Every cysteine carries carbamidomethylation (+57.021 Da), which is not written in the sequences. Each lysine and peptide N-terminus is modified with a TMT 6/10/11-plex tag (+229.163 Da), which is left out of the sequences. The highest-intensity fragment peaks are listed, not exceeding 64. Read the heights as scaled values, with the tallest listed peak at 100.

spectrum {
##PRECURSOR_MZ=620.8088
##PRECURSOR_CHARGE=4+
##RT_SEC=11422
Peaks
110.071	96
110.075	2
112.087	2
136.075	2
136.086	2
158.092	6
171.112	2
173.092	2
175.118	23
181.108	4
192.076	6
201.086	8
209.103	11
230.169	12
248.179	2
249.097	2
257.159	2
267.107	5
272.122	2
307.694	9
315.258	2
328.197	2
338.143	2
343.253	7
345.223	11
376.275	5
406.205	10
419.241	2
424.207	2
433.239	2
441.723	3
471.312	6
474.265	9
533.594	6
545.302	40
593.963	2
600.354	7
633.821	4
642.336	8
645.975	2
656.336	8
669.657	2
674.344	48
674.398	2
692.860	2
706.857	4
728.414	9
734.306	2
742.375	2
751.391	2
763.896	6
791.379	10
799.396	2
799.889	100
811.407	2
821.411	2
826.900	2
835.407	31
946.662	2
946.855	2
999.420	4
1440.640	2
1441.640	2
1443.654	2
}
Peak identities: y1 = 175.118, y3 = 345.223, y4 = 474.265, y5 = 545.302, y6 = 674.344, y7 = 811.407, y7 2+ = 406.205, y8 2+ = 441.723, b1 = 343.253, b2 = 471.312, b3 = 600.354, b4 = 728.414, b5 2+ = 433.239, b8 2+ = 642.336, b9 2+ = 706.857, b10 2+ = 742.375, b11 2+ = 799.889, b11 3+ = 533.594, b12 2+ = 835.407, b14 3+ = 645.975, b15 3+ = 669.657, y1-NH3 = 158.092, y2-NH3 = 257.159, y3-NH3 = 328.197, y6-H2O = 656.336, b8-NH3 2+ = 633.821, b11-NH3 2+ = 791.379, b12-NH3 2+ = 826.900, a1 = 315.258, int AV = 171.112, int EA-CO = 173.092, int AH-CO = 181.108, int EA = 201.086, int AH = 209.103, int HE-H2O = 249.097, int HE = 267.107, int AEA = 272.122, int AHE = 338.143, imm H = 110.071, imm R-NH3 = 112.087, tag ion = 230.169
Match: LQEQHFRDEADAHEAEAVR, 99%
Modified residues: only the fixed ones | Molecular formula: C102[13C]4H163N32[15N]O36 | Precursor mass error: +0.7 ppm | Explained intensity: 89% | Bonds covered: 15 of 18 | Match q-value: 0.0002 | Precursor neutral mass: 2479.206 Da | Order not shown by the fragments: F6-D8, A17-V18

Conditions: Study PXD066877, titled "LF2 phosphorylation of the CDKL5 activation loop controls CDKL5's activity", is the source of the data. The sample comes from Chlamydomonas reinhardtii. Experimental condition: method: TMT 6-plex, Q Exactive Plus. The digestion used trypsin. Fragmentation | HCD.